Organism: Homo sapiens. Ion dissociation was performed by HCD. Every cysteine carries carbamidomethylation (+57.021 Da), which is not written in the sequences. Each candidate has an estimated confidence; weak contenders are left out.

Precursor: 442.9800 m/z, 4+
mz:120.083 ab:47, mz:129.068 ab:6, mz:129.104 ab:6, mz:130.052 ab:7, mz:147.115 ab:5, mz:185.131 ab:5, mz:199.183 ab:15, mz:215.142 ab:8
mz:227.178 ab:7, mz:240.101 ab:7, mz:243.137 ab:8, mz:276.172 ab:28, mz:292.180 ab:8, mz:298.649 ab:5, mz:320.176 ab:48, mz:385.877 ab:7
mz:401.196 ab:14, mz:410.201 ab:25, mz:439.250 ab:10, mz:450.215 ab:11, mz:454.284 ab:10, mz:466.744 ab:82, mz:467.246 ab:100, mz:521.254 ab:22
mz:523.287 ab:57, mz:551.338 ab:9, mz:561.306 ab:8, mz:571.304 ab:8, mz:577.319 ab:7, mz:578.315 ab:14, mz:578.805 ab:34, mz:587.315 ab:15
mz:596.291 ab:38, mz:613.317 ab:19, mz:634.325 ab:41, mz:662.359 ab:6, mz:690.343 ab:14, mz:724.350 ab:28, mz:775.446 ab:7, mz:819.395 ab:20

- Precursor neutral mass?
  1767.891 Da. Working: subtract the proton mass 1.00728 from the m/z, then multiply by 4.

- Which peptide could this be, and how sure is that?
  RYFEQLLEEEREK
ID confidence: 0.99

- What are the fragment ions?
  {"120.083": "Imm-F", "129.104": "y1-H2O", "147.115": "y1", "199.183": "internal-LL-CO", "215.142": "internal-LE-CO", "227.178": "internal-LL", "243.137": "internal-LE", "292.180": "a2", "298.649": "b4²⁺", "320.176": "b2", "401.196": "y6-H2O²⁺", "410.201": "y6²⁺", "439.250": "a3", "450.215": "b3-NH3", "466.744": "y7²⁺", "467.246": "b3", "523.287": "y8²⁺", "561.306": "y4", "578.315": "y9-H2O²⁺", "578.805": "y9-NH3²⁺", "587.315": "y9²⁺", "596.291": "b4", "724.350": "b5", "819.395": "y6"}